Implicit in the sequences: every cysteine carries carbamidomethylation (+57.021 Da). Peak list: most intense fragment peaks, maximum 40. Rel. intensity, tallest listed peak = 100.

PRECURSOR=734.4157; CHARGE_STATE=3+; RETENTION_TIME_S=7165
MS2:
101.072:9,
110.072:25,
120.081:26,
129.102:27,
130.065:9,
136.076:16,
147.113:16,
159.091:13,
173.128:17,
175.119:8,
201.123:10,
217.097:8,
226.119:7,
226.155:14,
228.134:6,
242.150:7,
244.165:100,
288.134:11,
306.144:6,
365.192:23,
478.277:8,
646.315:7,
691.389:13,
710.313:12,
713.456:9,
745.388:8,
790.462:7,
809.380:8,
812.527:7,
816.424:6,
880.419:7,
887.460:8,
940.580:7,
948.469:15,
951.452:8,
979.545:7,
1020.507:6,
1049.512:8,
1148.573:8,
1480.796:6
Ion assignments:
* 101.072 = immonium Q
* 110.072 = immonium H
* 129.102 = y1-H2O
* 147.113 = y1
* 226.155 = y2-H2O
* 228.134 = b2
* 242.150 = internal QL
* 244.165 = y2
* 365.192 = b3
* 478.277 = b4
* 691.389 = b6
* 713.456 = y6
* 790.462 = b7
* 812.527 = y7
* 887.460 = b8-H2O
* 940.580 = y8
* 979.545 = b17^2
* 1020.507 = b9
* 1148.573 = b10
Plausible peptides:
1) INHINVVDDQLQVLLKDPK (99%)
Chemical formula: C98H165N27O30
Theoretical neutral mass: 2200.2216 Da
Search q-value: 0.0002
Observed mass: 2200.225 Da
Order not shown by the fragments: I1-N2, N5-V6, L14-D17

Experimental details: Sample species: Aedes aegypti aegypti. Eggshells enriched by Dounce homogenization and filtration, extracted in 6 M guanidine HCl, ethanol precipitated, run 1 cm into SDS-PAGE gel, in-gel trypsin/LysC digestion, Q Exactive Plus nanoESI LC-MS/MS. Digestion enzyme: trypsin. The spectra were recorded on Q Exactive Plus.